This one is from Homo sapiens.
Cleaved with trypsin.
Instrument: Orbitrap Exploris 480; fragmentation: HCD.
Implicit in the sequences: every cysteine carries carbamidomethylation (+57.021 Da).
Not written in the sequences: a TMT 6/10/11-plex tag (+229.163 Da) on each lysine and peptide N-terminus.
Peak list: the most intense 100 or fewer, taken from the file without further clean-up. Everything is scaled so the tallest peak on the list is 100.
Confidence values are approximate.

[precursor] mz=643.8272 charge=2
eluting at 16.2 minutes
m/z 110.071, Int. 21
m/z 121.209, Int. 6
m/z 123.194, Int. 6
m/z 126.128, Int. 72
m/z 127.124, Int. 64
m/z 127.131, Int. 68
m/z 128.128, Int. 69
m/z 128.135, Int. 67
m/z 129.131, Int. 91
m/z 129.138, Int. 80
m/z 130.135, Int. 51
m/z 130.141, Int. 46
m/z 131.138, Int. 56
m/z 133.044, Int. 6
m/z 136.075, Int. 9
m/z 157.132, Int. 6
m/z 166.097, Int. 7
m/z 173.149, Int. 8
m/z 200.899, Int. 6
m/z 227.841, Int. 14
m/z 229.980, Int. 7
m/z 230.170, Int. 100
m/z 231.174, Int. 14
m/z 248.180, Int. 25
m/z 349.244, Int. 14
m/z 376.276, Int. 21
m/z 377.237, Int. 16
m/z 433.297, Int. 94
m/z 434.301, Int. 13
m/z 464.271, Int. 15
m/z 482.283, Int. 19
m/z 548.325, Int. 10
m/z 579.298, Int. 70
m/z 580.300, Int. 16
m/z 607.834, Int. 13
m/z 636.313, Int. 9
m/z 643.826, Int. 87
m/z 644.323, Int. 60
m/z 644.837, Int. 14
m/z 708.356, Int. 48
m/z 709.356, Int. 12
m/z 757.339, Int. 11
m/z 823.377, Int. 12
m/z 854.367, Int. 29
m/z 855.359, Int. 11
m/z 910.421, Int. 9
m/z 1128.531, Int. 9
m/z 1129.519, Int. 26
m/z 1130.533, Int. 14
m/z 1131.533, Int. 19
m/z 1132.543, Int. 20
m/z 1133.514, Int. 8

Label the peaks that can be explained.
376.276 -> y1 +K | 433.297 -> y2 +G | 548.325 -> y3 +N(deam) | 708.356 -> y4 +C | 823.377 -> y5 +N(deam) | 910.421 -> y6 +S | 377.237 -> b1 +F | 464.271 -> b2 +S | 579.298 -> b3 +N(deam) | 349.244 -> a1 | 643.826 -> parent²⁺ | 133.044 -> imm(C(cam)) | 230.170 -> intact tag | 126.128 -> reporter ion | 127.124 -> reporter ion | 127.131 -> reporter ion | 128.128 -> reporter ion | 128.135 -> reporter ion | 129.131 -> reporter ion | 129.138 -> reporter ion | 130.135 -> reporter ion | 130.141 -> reporter ion | 131.138 -> reporter ion | 231.174 -> intact tag iso1 | 434.301 -> y2 iso1 | 580.300 -> b3 iso1 | 644.323 -> parent²⁺ iso1 | 709.356 -> y4 iso1

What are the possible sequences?
FSN(deam)CN(deam)GK
Probability: 99%
Other candidates: none

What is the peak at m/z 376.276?
Identity of m/z 376.276: y1 - the last residue (K), charge 1+.

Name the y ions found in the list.
y1, y2, y3, y4, y5 and y6.

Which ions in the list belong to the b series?
b1, b2 and b3.